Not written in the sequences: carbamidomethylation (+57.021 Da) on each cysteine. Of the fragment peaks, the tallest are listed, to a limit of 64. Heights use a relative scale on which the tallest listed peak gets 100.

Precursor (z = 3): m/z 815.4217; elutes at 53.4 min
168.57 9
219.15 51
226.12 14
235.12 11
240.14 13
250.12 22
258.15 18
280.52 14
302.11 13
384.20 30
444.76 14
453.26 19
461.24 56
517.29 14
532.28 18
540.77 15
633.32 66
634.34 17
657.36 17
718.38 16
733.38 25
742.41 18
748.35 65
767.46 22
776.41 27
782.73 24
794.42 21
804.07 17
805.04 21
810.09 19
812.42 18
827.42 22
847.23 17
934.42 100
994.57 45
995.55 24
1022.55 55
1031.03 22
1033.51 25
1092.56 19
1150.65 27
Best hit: VFHTNRGPIKFNVWDTAGQEK - almost certain, 99%
Mass error: +1.5 ppm
Matched intensity: 52%
Backbone bonds with an ion: 10 of 20
From protein: GTP-binding nuclear protein Ran (RAN, P62826)
Location: 51-71
Species: Homo sapiens
Observed mass: 2443.243 Da
Residues the ladder does not order: V1-F2, T4-G7, P8-I9, F11-V13, G18-K21
Peak labels: y4 at 461.24; y5 at 532.28; y6 at 633.32; y7 at 748.35; y8 at 934.42; y18(2+) at 1031.03; y19(3+) at 733.38; b3 at 384.20; b7 at 812.42; b9 at 1022.55; b10 at 1150.65; y2-H2O at 258.15; a2 at 219.15; int. WD at 302.11

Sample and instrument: The sample under study is from Homo sapiens. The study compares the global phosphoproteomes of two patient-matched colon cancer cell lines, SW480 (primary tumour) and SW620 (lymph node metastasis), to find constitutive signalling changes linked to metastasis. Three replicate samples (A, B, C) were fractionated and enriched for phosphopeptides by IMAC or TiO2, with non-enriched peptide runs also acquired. The sample: material: cultured colon cancer cells; method: Q Exactive LC-MS/MS. Fragmentation technique: HCD.